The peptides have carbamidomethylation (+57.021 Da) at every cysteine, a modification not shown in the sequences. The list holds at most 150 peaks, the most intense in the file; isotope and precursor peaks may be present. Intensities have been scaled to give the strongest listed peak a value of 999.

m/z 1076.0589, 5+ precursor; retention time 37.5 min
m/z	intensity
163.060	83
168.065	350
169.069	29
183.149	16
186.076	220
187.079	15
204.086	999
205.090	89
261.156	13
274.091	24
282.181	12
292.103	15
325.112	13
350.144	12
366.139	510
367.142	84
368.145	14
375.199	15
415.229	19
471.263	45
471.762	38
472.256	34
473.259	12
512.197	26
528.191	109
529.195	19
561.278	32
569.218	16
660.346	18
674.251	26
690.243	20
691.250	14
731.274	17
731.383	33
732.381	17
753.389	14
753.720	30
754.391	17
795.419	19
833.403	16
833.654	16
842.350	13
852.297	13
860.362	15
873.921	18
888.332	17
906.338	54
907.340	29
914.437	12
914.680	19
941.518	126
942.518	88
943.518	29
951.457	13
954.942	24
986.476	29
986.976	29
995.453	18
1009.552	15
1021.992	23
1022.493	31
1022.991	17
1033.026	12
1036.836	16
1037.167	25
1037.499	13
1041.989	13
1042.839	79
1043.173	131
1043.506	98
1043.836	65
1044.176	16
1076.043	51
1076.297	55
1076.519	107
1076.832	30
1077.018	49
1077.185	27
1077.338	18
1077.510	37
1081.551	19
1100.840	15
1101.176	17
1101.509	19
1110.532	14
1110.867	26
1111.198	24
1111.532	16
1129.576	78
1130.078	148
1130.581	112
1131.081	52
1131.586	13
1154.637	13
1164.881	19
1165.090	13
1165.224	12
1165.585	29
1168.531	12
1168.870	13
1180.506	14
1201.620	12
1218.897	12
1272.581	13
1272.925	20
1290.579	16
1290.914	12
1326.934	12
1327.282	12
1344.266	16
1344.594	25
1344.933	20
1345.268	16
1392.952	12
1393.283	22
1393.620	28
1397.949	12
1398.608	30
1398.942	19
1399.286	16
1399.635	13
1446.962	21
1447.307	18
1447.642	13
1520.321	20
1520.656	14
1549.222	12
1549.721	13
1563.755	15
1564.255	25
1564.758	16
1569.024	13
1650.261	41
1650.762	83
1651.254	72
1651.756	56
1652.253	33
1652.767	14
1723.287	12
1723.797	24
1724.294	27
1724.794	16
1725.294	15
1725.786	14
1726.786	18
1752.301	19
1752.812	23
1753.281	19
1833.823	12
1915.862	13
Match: M(ox)HYDQSQPPYYNVTAMNVPIAVWNGGK carrying about 2280 Da of N-glycan of unsettled composition
P(correct): 90%
Assignments:
y3: 261.156
y4: 375.199
y5: 561.278
y6: 660.346
y7: 731.383
y9: 941.518
y9++: 471.263
y11: 1154.637
b7: 906.338
b7-H2O: 888.332
ox HexNAc-2H2O: 168.065
ox HexNAc-H2O: 186.076
ox HexNAc: 204.086
ox HexHexNAc: 366.139
ox HexHexNAcFuc: 512.197
ox Hex2HexNAc: 528.191
Y1++: 1650.261
Y1+Fuc++: 1723.287
internal-PIA: 282.181
ox HexNAc-2H2O M+1: 169.069
ox HexNAc-H2O M+1: 187.079
ox HexNAc M+1: 205.090
ox HexHexNAc M+1: 367.142
ox HexHexNAc M+2: 368.145
y9++ M+1: 471.762
ox Hex2HexNAc M+1: 529.195
y7 M+1: 732.381
b7 M+1: 907.340
y9 M+1: 942.518
y9 M+2: 943.518
Y1++ M+1: 1650.762
Y1++ M+2: 1651.254
Y1++ M+3: 1651.756
Y1+Fuc++ M+1: 1723.797
Y1+Fuc++ M+2: 1724.294
Y1+Fuc++ M+3: 1724.794

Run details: The digesting enzyme was trypsin. Fragmentation | HCD.